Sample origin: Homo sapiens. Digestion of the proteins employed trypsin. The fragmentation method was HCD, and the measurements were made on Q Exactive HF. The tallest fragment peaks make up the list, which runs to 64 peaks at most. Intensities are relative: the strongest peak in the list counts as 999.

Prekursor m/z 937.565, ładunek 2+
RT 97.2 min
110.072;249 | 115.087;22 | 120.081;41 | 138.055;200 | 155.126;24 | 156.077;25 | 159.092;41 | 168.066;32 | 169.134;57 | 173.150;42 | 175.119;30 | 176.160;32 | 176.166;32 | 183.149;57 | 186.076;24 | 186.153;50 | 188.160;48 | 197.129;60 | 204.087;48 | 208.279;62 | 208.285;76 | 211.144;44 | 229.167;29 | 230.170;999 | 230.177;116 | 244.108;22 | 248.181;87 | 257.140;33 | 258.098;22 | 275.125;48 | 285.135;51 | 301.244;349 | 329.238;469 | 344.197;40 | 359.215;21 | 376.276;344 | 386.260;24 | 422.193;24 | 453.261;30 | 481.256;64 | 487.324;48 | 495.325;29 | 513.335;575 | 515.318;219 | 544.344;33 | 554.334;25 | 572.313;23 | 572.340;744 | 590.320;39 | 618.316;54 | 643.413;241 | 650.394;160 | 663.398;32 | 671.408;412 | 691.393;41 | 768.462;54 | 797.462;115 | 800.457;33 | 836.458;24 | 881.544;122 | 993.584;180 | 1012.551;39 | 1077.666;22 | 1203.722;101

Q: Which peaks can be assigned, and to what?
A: y1 +K[TMT6plex] at 376.276, y2 +H at 513.335, y3 +H at 650.394, y4 +F at 797.462, y6 +PV at 993.584, y8 +PI at 1203.722, b1 +[TMT6plex]-V at 329.238, b2 +W at 515.318, b3 +G at 572.340, b4 +V at 671.408, b5 +P at 768.462, b6 +I at 881.544, b8 +PV at 1077.666, y2-H2O at 495.325, b3-H2O at 554.334, a1 at 301.244, a2 at 487.324, a3 at 544.344, a4 at 643.413, int. VP-CO at 169.134, int. PI-CO at 183.149, int. VP at 197.129, int. PI at 211.144, int. WG at 244.108, int. FH-CO at 257.140, int. HH at 275.125, int. FH at 285.135, int. PVF at 344.197, int. FHH at 422.193, int. PVFH at 481.256, int. PVFHH at 618.316, int. PIPVFH at 691.393, Imm-H at 110.072, Imm-F at 120.081, Imm-W at 159.092, intact tag at 230.170

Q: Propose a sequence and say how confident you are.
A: [TMT6plex]-VWGVPIPVFHHK[TMT6plex]
ID confidence: 99%

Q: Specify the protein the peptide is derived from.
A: Isoleucine--tRNA ligase, mitochondrial (IARS2, Q9NSE4), residues 527 to 538.

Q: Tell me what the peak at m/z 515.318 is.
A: m/z 515.318 = b2; the first 2 residues (VW), charge 1+.

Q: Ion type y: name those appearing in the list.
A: y1, y2, y3, y4, y6 and y8.

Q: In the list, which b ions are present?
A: b1, b2, b3, b4, b5, b6 and b8.